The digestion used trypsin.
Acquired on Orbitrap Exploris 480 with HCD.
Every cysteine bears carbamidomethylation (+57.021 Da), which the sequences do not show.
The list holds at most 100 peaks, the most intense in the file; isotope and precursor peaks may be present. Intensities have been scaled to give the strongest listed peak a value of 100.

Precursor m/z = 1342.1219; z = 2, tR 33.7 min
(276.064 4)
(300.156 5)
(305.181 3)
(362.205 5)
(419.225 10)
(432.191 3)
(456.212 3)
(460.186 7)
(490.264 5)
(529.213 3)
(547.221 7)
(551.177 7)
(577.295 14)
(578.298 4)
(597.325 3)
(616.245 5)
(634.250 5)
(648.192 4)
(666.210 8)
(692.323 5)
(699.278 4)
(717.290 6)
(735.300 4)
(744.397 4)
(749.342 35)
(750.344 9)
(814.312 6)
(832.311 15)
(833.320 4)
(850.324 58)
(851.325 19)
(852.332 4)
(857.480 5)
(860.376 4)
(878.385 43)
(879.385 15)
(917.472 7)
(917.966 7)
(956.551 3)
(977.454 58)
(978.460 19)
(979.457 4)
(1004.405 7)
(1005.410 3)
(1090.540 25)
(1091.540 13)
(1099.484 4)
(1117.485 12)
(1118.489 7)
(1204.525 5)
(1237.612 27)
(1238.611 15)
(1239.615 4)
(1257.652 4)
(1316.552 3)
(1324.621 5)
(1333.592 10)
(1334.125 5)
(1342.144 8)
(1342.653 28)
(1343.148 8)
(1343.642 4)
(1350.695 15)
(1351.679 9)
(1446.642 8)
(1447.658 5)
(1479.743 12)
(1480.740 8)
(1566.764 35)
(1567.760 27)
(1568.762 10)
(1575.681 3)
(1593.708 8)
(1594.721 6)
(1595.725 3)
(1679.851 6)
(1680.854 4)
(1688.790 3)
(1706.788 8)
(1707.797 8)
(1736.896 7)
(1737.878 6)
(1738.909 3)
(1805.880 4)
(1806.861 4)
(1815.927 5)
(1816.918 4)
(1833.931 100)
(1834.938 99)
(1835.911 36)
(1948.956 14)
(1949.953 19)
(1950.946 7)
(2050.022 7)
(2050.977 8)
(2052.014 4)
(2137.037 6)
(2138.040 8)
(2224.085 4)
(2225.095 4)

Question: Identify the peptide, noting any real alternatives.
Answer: LADCSSTDPGLSELFIVEGDSAGGSAK, 99%

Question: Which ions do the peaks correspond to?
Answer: 276.064 [internal DC]; 300.156 [b(3)]; 305.181 [y(3)]; 362.205 [y(4)]; 419.225 [y(5)]; 432.191 [a(4)]; 460.186 [b(4)]; 490.264 [y(6)]; 529.213 [b(5)-18]; 547.221 [b(5)]; 577.295 [y(7)]; 578.298 [y(7) M+1]; 597.325 [internal PGLSEL]; 616.245 [b(6)-18]; 634.250 [b(6)]; 692.323 [y(8)]; 717.290 [b(7)-18]; 735.300 [b(7)]; 749.342 [y(9)]; 750.344 [y(9) M+1]; 832.311 [b(8)-18]; 833.320 [b(8)-18 M+1]; 850.324 [b(8)]; 851.325 [b(8) M+1]; 852.332 [b(8) M+2]; 860.376 [y(10)-18]; 878.385 [y(10)]; 879.385 [y(10) M+1]; 917.472 [y(19)^2+]; 917.966 [y(19)^2+ M+1]; 977.454 [y(11)]; 978.460 [y(11) M+1]; 979.457 [y(11) M+2]; 1004.405 [b(10)]; 1005.410 [b(10) M+1]; 1090.540 [y(12)]; 1091.540 [y(12) M+1]; 1099.484 [b(11)-18]; 1117.485 [b(11)]; 1118.489 [b(11) M+1]; 1204.525 [b(12)]; 1237.612 [y(13)]; 1238.611 [y(13) M+1]; 1239.615 [y(13) M+2]; 1350.695 [y(14)]; 1446.642 [b(14)]; 1447.658 [b(14) M+1]; 1479.743 [y(15)]; 1480.740 [y(15) M+1]; 1566.764 [y(16)]; 1567.760 [y(16) M+1]; 1568.762 [y(16) M+2]; 1575.681 [b(15)-18]; 1593.708 [b(15)]; 1594.721 [b(15) M+1]; 1595.725 [b(15) M+2]; 1679.851 [y(17)]; 1680.854 [y(17) M+1]; 1688.790 [b(16)-18]; 1706.788 [b(16)]; 1707.797 [b(16) M+1]; 1736.896 [y(18)]; 1805.880 [b(17)]; 1815.927 [y(19)-18]; 1816.918 [y(19)-18 M+1]; 1833.931 [y(19)]; 1834.938 [y(19) M+1]; 1948.956 [y(20)]; 1949.953 [y(20) M+1]; 1950.946 [y(20) M+2]; 2050.022 [y(21)]; 2137.037 [y(22)]; 2138.040 [y(22) M+1]; 2224.085 [y(23)]; 2225.095 [y(23) M+1]

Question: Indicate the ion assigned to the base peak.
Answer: The ion y(19) gives the peak at m/z 1833.931; it corresponds to the last 19 residues (PGLSELFIVEGDSAGGSAK), charge 1+.

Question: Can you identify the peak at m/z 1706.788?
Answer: m/z 1706.788 is labelled b(16), which refers to the first 16 residues (LADCSSTDPGLSELFI), charge 1+.